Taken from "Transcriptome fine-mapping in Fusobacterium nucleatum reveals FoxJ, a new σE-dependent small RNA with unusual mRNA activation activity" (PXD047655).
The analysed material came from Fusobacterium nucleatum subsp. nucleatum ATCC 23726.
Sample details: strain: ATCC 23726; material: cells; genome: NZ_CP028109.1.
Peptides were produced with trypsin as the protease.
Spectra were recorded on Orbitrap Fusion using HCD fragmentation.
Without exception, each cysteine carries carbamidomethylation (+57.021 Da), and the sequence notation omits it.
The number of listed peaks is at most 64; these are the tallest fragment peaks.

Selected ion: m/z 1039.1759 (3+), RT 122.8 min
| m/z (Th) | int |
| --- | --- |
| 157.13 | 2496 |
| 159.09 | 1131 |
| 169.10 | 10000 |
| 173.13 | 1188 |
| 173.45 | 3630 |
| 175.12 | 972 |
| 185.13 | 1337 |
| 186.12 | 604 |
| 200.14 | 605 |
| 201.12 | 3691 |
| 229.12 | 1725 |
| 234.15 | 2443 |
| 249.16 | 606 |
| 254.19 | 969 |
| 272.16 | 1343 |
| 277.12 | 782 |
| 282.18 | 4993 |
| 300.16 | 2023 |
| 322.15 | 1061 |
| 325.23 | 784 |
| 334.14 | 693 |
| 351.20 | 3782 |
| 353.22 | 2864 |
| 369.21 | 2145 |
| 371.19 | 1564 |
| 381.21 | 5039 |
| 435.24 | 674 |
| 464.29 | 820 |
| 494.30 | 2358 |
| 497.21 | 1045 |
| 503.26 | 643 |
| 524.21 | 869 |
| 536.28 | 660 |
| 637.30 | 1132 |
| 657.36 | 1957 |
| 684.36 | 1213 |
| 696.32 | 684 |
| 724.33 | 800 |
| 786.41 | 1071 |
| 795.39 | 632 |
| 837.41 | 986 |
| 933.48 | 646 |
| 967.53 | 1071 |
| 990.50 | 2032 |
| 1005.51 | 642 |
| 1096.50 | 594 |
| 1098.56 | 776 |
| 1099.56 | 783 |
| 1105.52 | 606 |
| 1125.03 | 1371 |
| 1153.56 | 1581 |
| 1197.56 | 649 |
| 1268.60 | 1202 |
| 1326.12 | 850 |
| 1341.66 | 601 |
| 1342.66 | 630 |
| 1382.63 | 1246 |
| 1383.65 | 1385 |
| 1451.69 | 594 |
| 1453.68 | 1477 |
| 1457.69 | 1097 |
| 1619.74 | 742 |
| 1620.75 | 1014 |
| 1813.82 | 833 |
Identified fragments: 234.15 y2, 381.21 y3, 494.30 y4, 657.36 y5, 786.41 y6, 933.48 y7, 990.50 y8, 1153.56 y9, 1268.60 y10, 1382.63 y11, 1453.68 y12, 1813.82 y15, 185.13 b2, 282.18 b3, 353.22 b4, 1457.69 y26-17^2+, 157.13 a2, 254.19 a3, 325.23 a4, 272.16 internal AIS, 322.15 internal PSH, 334.14 internal GFE, 369.21 internal PAIS, 435.24 internal PSHI, 497.21 internal YGFE, 536.28 internal PSHIT, 696.32 internal PSHITC, 1383.65 y11 isotope
Top hit: ALPAISISDPSHITCVANDYGFEYIFSK (near certain, 99%)
Mods: only the fixed ones; Cleavages seen: 15 of 27; Organism: Fusobacterium nucleatum; Neutral mass: 3114.506 Da